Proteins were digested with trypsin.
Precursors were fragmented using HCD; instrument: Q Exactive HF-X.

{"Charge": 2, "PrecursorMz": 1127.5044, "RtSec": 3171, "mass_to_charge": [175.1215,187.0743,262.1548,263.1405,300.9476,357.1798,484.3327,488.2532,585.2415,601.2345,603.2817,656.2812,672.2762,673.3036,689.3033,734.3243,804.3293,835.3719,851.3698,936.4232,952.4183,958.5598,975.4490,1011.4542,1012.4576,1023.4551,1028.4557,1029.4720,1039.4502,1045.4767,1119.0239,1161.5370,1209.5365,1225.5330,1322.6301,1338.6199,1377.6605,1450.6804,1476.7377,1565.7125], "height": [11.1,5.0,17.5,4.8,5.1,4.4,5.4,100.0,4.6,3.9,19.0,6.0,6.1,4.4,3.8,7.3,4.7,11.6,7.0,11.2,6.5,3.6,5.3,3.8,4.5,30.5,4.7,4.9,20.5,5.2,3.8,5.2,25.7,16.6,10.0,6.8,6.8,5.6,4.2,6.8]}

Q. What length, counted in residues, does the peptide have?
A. 20 residues long.

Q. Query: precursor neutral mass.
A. Computed: 2252.994 Da. Method: (m/z − 1.00728) × 2.

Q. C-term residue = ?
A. Arginine [R].

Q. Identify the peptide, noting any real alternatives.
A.
1. GLGEM[Oxidation]NADQLWSTTMDPESR: 99%

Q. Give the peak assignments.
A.
175.1215 y1
187.0743 int. GE
262.1548 y2
357.1798 b4
488.2532 y4
601.2345 b6-NH3
603.2817 y5
672.2762 b7-NH3
689.3033 b7
734.3243 y6
804.3293 b8
835.3719 y7
936.4232 y8
1023.4551 y9
1028.4557 b10-NH3
1045.4767 b10
1209.5365 y10
1322.6301 y11
1450.6804 y12
1565.7125 y13

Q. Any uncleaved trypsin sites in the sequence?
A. None present.